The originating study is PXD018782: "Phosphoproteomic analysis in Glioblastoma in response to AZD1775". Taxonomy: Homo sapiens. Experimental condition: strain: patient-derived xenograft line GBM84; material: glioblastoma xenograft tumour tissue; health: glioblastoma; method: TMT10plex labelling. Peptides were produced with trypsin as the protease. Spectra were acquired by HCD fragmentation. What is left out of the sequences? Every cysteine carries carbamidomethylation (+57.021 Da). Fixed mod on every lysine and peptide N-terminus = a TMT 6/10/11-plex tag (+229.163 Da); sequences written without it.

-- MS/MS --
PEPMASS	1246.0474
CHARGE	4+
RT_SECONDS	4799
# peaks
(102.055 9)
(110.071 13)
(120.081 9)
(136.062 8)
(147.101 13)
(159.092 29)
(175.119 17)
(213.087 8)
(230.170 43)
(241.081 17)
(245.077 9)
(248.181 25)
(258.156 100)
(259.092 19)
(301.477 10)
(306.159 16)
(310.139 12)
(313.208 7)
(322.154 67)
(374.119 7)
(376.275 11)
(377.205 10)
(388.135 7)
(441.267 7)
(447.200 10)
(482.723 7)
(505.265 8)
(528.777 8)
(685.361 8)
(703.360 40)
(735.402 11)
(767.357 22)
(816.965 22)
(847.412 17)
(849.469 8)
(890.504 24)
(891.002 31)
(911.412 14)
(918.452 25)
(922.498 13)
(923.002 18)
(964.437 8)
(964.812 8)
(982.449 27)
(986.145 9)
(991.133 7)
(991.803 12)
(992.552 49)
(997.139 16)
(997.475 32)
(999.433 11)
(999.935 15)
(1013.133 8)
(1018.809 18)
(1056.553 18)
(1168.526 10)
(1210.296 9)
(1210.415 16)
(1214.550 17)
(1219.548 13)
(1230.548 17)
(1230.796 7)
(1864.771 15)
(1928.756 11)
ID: M[+15.9949]AGFDGSAWDEEEEEPPDHQYY[+79.9663]NDFPGKEPPLGGVVDM[+15.9949]R (confidence 45%) or M[+15.9949]AGFDGSAWDEEEEEPPDHQY[+79.9663]YNDFPGKEPPLGGVVDM[+15.9949]R (confidence 45%)
Protein's organism: Homo sapiens
Observed mass: 4980.160 Da
What each peak is (first sequence): 175.119 y1 | 322.154 y2 | 1056.553 y10 | 528.777 y10²⁺ | 922.498 y15²⁺ | 377.205 b1 | 505.265 b3 | 767.357 b5 | 911.412 b7 | 982.449 b8 | 1168.526 b9 | 1928.756 b15 | 258.156 y2-CH4SO | 685.361 y7-CH4SO | 992.552 y10-CH4SO | 890.504 y15-CH4SO²⁺ | 441.267 b3-CH4SO | 703.360 b5-CH4SO | 847.412 b7-CH4SO | 918.452 b8-CH4SO | 964.437 b8-H2O | 1219.548 b10-CH4SO | 1864.771 b15-CH4SO | 310.139 int. PPD | 374.119 int. DEE | 388.135 int. EEE | 447.200 int. PPDH | 102.055 immonium E | 110.071 immonium H | 120.081 immonium F | 159.092 immonium W | 230.170 intact tag | 891.002 y15-CH4SO²⁺ 13C | 923.002 y15²⁺ 13C